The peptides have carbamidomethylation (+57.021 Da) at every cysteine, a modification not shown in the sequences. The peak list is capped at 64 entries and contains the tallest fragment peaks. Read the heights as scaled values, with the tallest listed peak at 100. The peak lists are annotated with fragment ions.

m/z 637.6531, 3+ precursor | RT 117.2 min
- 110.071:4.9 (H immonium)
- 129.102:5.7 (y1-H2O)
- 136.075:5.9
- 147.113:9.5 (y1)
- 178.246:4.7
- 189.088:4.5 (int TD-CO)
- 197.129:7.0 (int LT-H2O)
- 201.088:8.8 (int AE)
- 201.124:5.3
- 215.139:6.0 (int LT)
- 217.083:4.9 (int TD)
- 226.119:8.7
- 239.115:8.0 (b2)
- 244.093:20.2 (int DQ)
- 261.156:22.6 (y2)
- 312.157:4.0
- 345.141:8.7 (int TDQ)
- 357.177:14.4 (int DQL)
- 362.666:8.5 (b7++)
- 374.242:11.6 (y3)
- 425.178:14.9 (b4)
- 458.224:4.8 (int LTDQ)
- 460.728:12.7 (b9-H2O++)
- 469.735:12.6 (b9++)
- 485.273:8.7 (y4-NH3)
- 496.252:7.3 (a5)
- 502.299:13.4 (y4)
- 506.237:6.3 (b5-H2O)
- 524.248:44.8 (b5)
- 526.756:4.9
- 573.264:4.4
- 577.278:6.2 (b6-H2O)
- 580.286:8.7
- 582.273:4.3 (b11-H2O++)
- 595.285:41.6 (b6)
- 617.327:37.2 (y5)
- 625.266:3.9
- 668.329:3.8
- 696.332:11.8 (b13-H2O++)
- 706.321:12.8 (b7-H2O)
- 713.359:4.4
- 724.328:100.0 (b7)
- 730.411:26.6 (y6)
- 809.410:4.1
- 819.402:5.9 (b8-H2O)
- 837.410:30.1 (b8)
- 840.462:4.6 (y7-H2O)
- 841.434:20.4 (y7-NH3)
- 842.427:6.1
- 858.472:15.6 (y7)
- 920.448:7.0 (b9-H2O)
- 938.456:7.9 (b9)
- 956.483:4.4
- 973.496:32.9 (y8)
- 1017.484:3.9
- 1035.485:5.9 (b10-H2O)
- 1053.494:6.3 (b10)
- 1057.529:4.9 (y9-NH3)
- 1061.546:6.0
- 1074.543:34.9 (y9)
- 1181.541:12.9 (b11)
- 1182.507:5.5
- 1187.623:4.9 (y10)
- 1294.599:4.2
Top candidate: HTDAVAELTDQLDQLNK
Chance of being right: 99%
Modified residues: none
Formula: C80H131N23O31
Calculated monoisotopic mass: 1909.9381 Da
Mass error: -0.3 ppm
Explained intensity: 88%
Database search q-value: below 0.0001
Source protein: Myosin-4 (unc-54, P02566)
Residues: 1205-1221
Species: Caenorhabditis elegans
Residues whose order the peaks leave open: H1-T2, D3-A4

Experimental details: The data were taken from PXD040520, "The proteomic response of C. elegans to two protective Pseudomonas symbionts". Taxonomy: Caenorhabditis elegans. Conditions of this sample: material: whole body; genotype: wild type; treatment: Escherichia coli OP50 (control); time: 12 h post L4 (young adult); medium: peptone-free medium plates. Digestion was done with trypsin. Spectra were acquired by HCD fragmentation; the instrument was Orbitrap Fusion Lumos.